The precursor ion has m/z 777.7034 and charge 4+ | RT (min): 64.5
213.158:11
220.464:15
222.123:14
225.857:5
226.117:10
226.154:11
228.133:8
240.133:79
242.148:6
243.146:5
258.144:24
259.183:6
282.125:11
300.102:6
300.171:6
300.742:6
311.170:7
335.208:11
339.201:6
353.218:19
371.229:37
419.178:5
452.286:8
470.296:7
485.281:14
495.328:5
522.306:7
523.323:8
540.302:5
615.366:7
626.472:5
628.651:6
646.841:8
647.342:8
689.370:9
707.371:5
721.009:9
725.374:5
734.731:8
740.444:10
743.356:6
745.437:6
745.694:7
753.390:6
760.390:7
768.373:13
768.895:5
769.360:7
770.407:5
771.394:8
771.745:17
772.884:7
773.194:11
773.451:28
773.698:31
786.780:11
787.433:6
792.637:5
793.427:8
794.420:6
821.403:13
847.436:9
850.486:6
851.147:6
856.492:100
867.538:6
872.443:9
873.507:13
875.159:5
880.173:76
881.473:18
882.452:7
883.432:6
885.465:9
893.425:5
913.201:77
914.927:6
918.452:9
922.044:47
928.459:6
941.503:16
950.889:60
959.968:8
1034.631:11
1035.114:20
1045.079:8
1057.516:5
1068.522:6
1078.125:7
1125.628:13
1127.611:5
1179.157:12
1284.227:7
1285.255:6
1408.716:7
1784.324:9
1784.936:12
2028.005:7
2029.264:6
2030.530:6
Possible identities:
  EKIVAPISDSPKPPPQRVTLTLPVLNAAR (confidence 0.90)
PTMs: none
Precursor error: -0.7 ppm
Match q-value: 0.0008
Protein match: 6-phosphogluconolactonase (PGLS, O95336)
Location: 169-197
Taxon: Homo sapiens
Measured neutral mass: 3106.784 Da
Order not shown by the fragments: P6-I7, S8-D9, P11-K12, P14-L22, P23-R29
Identified fragments:
740.444: y7
873.507: y16++
922.044: y17++
1034.631: y19++
1078.125: y20++
1179.157: y22++
1284.227: y24++
856.492: y24+++
880.173: y25+++
913.201: y26+++
950.889: y27+++
745.437: y28++++
258.144: b2
371.229: b3
470.296: b4
300.171: y3-NH3
240.133: b2-H2O
353.218: b3-H2O
452.286: b4-H2O
523.323: b5-H2O
773.194: p-H2O++++
773.451: p-NH3++++
213.158: int. IV
226.117: int. PQ
226.154: int. PK
228.133: int. LN
485.281: int. QRVT
745.694: y28++++ iso1
773.698: p-NH3++++ iso1

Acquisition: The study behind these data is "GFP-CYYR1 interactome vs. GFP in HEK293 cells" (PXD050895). Sample species: Homo sapiens. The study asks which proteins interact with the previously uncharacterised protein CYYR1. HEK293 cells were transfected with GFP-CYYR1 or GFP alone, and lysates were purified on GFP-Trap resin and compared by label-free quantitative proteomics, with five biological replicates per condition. Experimental condition: strain: HEK293; material: cell lysate; extract: GFP-Trap affinity pull-down. Protease: trypsin. MS instrument: Q Exactive HF-X | fragmentation: HCD.